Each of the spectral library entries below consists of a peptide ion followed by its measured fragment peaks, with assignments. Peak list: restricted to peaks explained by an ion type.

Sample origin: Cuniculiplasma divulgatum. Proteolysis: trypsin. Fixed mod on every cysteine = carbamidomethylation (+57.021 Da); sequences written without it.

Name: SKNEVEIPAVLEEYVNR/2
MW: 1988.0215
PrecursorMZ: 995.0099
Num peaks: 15
388.225 7 y3
551.294 19 y4
655.352 8 b12(2+)
680.335 20 y5
687.327 8 b6
800.416 25 b7
809.381 42 y6
897.465 6 b8
922.466 33 y7
968.509 14 b9
1021.520 11 y8
1067.571 12 b10
1180.656 10 b11
1189.620 18 y10
1989.028 100 prec
Match confidence: 90%

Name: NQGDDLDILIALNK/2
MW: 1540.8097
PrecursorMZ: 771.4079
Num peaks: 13
243.107 2 b2
261.153 1 y2
374.237 1 y3
445.275 4 y4
558.359 2 y5
671.443 3 y6
784.534 1 y7
899.560 3 y8
1012.644 1 y9
1127.670 2 y10
1242.696 1 y11
1299.724 13 y12
1541.819 100 prec
Match confidence: 99%

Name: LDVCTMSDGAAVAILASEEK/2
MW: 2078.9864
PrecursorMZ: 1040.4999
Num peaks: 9
492.228 43 y4
563.266 33 y5
658.337 40 y6-H2O
676.349 43 y6
789.433 27 y7
860.476 100 y8
1030.585 21 y10
1491.733 23 y15
1592.780 15 y16
Match confidence: 99%

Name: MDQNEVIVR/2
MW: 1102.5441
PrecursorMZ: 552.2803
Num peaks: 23
219.077 2 a2
244.090 5 internal DQ
247.072 4 b2
257.157 2 y2-NH3
274.185 7 y2
343.161 2 internal NEV
375.130 3 b3
387.270 16 y3
420.239 4 y7-H2O(2+)
486.339 21 y4
487.176 2 internal DQNE
489.174 2 b4
597.370 1 y5-H2O
601.196 1 b5-NH3
615.380 18 y5
618.220 3 b5
712.404 2 y6-NH3
729.427 39 y6
857.487 23 y7
929.450 2 b8
955.491 5 y8-NH3
972.516 35 y8
1103.555 100 prec
Match confidence: 99%